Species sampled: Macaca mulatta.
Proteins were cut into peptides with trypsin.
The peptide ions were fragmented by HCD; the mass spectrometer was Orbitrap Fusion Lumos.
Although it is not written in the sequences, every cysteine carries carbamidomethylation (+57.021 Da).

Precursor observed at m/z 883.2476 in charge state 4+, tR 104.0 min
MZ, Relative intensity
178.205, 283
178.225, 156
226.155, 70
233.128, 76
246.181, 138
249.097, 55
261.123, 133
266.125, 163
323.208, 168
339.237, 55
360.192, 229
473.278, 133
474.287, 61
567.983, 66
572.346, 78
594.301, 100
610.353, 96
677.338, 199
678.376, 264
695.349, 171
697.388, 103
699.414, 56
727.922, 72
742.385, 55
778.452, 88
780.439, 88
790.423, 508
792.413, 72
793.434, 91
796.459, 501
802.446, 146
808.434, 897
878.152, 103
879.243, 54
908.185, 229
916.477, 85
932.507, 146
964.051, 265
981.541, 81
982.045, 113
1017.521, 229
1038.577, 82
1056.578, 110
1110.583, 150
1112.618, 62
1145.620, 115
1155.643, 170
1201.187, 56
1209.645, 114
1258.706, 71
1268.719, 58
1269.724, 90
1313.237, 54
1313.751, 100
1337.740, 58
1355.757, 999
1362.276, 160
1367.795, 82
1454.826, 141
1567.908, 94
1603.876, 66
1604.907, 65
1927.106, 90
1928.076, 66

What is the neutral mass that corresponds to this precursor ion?
The calculation (m/z − 1.00728) × 4 returns 3528.961 Da.

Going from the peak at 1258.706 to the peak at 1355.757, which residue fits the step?
It works out to 97.051, which fits proline (P) (residue mass 97.053).

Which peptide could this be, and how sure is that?
HQQTVTIPPKSSLSVPYVIVPLKTGQQEVEVK 99%

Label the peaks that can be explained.
ion	m/z
y12	1355.757
b7	808.434
b7-H2O	790.423
y17²⁺	964.051
y12²⁺	678.376
y9	1017.521
y25³⁺	908.185
int VPY	360.192
b6-H2O	677.338
b6	695.349
int PPK	323.208
b2	266.125
b17²⁺	932.507
b15²⁺	802.446
y13	1454.826
y2	246.181
int PY	261.123
int PYVI	473.278
y10	1145.620
b18²⁺	982.045
b5	594.301
int PPKSSL	610.353
y14	1567.908
b15-H2O²⁺	793.434
y17	1927.106
a7	780.439
y8	916.477
b19²⁺	1038.577
int PYVIV	572.346
int PY-CO	233.128
y13²⁺	727.922
y11	1258.706
int PK	226.155
b15	1603.876
b10-H2O	1112.618
y12-H2O	1337.740
b2-NH3	249.097
y24²⁺	1313.237

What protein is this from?
Complement C3 (C3, H9EXI6), residues 882 to 913 (other genes whose proteins hold it: 1).

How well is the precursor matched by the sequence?
The error is +1.6 ppm relative to the theoretical m/z of 883.2462.

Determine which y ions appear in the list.
y2, y8, y9, y10, y11, y12, y13, y14, y17, y24 and y25.